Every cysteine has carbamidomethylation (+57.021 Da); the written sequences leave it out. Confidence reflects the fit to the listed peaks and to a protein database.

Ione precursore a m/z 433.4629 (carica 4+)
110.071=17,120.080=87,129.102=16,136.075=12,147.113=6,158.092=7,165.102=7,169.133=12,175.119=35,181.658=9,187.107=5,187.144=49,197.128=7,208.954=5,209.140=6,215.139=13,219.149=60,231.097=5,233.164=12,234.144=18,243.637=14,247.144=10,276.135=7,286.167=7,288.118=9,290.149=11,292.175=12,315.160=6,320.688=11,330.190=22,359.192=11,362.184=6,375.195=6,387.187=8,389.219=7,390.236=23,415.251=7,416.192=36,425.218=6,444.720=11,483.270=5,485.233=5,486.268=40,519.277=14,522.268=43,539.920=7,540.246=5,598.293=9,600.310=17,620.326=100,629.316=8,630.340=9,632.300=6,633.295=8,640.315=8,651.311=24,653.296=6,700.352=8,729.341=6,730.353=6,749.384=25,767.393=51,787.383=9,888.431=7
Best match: LFQM[+15.9949]HSNKENPVDR - confident, 99%
Share of listed intensity explained: 25%
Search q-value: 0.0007
Protein: Elongation factor G (fusA, P9WNM7)
Residues: 360-373
Taxon: Mycobacterium tuberculosis
Stretches of unproven order: F2-Q3, H5-E9, P11-V12
Annotation: 110.071 -> imm. H; 120.080 -> imm. F; 158.092 -> y1-17; 175.119 -> y1; 233.164 -> a2; 243.637 -> y4(2+); 290.149 -> y2; 389.219 -> b3; 486.268 -> y4; 539.920 -> y13(3+); 598.293 -> y10(2+); 600.310 -> y5
Further peaks fit a co-eluting peptide: VFTEGVSK, 2+, precursor 433.73. Ions: 147.113 -> y1; 234.144 -> y2; 247.144 -> b2; 390.236 -> y4; 519.277 -> y5; 620.326 -> y6; 767.393 -> y7

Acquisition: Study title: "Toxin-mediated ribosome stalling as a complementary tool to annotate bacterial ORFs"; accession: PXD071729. The origin of the sample is Mycobacterium tuberculosis H37Rv. Protease for the digest: trypsin. Spectrometer: Orbitrap Eclipse.